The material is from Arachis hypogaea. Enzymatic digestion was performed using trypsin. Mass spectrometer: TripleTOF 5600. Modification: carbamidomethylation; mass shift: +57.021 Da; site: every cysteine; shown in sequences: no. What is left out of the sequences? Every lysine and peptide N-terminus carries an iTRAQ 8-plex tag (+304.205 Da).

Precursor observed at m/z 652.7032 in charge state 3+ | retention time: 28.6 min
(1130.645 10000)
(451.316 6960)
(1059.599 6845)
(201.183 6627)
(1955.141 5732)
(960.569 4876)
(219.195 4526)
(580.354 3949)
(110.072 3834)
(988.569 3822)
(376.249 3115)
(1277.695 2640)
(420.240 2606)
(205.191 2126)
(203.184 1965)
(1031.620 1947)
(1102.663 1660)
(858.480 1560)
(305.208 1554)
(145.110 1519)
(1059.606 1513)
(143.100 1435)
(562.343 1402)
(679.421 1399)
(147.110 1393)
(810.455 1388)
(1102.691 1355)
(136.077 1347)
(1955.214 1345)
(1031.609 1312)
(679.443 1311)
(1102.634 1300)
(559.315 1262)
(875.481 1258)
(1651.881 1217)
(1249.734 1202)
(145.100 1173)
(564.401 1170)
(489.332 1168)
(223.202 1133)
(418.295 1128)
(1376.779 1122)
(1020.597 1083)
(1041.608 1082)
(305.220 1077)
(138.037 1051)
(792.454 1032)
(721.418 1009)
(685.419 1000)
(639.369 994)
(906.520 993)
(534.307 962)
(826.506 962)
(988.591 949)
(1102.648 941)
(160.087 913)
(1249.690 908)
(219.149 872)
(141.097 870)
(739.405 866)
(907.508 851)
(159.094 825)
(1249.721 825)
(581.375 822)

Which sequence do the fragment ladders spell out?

For the precursor at m/z 652.7032 in charge state 3+, the neutral mass is 1955.088 Da.

From the C-terminus, the y series, with water plus one proton (19.018) as its origin:
y1 451.316: +432.298 = K(+304.21)
y2 580.354: +129.038 = E
y3 679.421: +99.067 = V
y4 826.506: +147.085 = F
Subtracting the last y ion from MH+: 1129.59 = a gap that this step does not resolve

b-ion series, N-terminus onward, starting at 1.007 (a proton):
b1 420.240: +419.233 = D with the terminal +304.21
b? 875.481: +455.241 = a gap that this step does not resolve
b? 988.569: +113.088 = L/I
b? 1059.606: +71.037 = A
b? 1130.645: +71.039 = A
b? 1277.695: +147.050 = F
b? 1376.779: +99.084 = V
MH+ less water exceeds the last b ion by 561.31, corresponding to a gap that this step does not resolve

Partial sequence: D<gap 455.241>LAAFVEK. L is written for L/I.

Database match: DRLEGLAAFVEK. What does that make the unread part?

Gap 455.241 -> RLEG (455.249)
Calculated mass 1955.130 Da; observed 1955.088 Da.

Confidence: 0.99
Assigned peaks:
420.240  b(1)
451.316  y(1)
559.315  b(2)-NH3
562.343  y(2)-H2O
580.354  y(2)
639.369  b(9)^2+
679.421  y(3)
826.506  y(4)
875.481  b(5)
960.569  a(6)
988.569  b(6)
1031.609  a(7)
1041.608  b(7)-H2O
1059.606  b(7)
1102.648  a(8)
1130.645  b(8)
1249.721  y(9)-H2O
1277.695  b(9)
1376.779  b(10)